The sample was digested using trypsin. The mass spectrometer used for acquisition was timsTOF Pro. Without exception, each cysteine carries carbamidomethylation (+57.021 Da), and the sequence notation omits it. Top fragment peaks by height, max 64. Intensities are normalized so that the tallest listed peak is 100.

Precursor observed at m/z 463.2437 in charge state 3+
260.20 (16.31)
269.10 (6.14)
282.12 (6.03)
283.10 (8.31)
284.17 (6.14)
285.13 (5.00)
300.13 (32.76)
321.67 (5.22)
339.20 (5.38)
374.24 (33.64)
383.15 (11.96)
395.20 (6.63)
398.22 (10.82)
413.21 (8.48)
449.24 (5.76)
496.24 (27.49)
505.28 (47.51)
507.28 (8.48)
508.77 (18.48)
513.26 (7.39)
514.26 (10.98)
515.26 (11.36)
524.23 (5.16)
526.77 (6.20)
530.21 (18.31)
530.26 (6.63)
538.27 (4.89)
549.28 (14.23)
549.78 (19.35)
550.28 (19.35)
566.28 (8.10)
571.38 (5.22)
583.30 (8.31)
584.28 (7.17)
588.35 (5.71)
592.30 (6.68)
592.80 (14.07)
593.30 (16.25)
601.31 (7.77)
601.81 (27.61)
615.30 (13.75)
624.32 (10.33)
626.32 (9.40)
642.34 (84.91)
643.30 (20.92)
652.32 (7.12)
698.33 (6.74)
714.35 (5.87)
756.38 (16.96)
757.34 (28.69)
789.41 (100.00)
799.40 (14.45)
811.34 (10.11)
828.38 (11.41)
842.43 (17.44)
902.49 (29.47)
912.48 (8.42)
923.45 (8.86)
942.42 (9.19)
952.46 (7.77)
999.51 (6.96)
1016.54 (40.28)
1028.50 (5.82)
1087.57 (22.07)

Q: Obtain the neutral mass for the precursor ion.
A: Neutral mass = 3 × (m/z − 1.00728) = 1386.709 Da.

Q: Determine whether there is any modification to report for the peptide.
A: Nope.

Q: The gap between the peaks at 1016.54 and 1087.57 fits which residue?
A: Subtraction gives 71.03, which matches the residue mass of alanine (A) (71.04).

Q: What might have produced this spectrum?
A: SVNANLFHMNLK
Certainty: 99%
Runners-up: none

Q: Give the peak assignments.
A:
260.20,y2
285.13,int(FH)
321.67,y5 2+
374.24,y3
383.15,int(HMN)
395.20,y6 2+
398.22,int(LFH)
413.21,int(NANL)
496.24,int(HMNL)
505.28,y4
508.77,y8 2+
530.21,int(FHMN)
592.80,y10-NH3 2+
593.30,y10-NH3 2+ M+1
601.31,y10 2+
642.34,y5
789.41,y6
902.49,y7
999.51,y8-NH3
1016.54,y8
1087.57,y9